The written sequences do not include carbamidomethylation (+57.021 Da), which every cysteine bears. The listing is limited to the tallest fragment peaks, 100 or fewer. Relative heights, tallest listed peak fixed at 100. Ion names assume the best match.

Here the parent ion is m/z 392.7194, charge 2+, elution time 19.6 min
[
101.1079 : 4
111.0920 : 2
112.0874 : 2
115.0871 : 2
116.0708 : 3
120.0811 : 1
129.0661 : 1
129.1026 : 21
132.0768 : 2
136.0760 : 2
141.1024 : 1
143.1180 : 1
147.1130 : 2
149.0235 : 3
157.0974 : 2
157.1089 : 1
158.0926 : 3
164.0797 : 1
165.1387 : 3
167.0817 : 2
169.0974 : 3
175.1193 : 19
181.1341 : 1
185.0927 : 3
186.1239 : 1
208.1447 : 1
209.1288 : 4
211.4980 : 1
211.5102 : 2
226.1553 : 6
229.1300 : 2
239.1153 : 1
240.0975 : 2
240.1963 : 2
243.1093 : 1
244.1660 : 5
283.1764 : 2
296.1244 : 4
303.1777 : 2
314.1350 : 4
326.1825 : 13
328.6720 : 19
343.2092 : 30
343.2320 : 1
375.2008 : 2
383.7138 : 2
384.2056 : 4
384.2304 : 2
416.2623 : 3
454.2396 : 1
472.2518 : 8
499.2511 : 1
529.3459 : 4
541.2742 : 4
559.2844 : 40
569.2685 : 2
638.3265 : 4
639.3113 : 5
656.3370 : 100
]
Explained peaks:
656.3370 y6
559.2844 y5
343.2092 y3
175.1193 y1
328.6720 y6++
326.1825 y3-NH3
472.2518 y4
226.1553 b2
639.3113 y6-NH3
638.3265 y6-H2O
541.2742 y5-H2O
101.1079 a1
296.1244 internal PSE-H2O
384.2056 precursor-NH3++
209.1288 b2-NH3
314.1350 internal PSE
158.0926 y1-NH3
185.0927 internal PS
169.0974 internal PA
383.7138 precursor-H2O++
112.0874 R-NH3 immonium
229.1300 y2-NH3
167.0817 internal PS-H2O
157.0974 internal PS-CO
454.2396 y4-H2O
141.1024 internal PA-CO
208.1447 b2-H2O
157.1089 y1-H2O
First choice: KPSEPAR (almost certain)
Mods: none; Calculated monoisotopic mass: 783.4239 Da; Precursor error: +0.4 ppm; Bonds covered: 5 of 6; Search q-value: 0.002; Source protein: Histone deacetylase 4 (HDAC4, P56524); Residues the ladder does not order: P5-A6

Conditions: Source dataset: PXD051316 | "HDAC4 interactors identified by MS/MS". The sample originates from Homo sapiens. The study investigates how HDAC4 forms a complex with HDAC1/HDAC2 to deacetylate H2BK120 and support homologous recombination DNA repair, and how HDAC4 degradation contributes to senescence. For interactor discovery, GFP-tagged HDAC4 was pulled down from leiomyosarcoma cell lysates with GFP-Trap beads (V5-Trap beads as control) and the co-purified proteins were identified by LC-MS/MS. Experimental condition: strain: SK-LMS-1; material: cell lysate; genotype: HDAC4-GFP expression; treatment: HDAC4-GFP pull-down (GFP-Trap beads); extract: immunoprecipitate, in-gel trypsin digest; method: nano LC-MS/MS, Top20 data-dependent acquisition. The digest was prepared with trypsin. The method of fragmentation was HCD.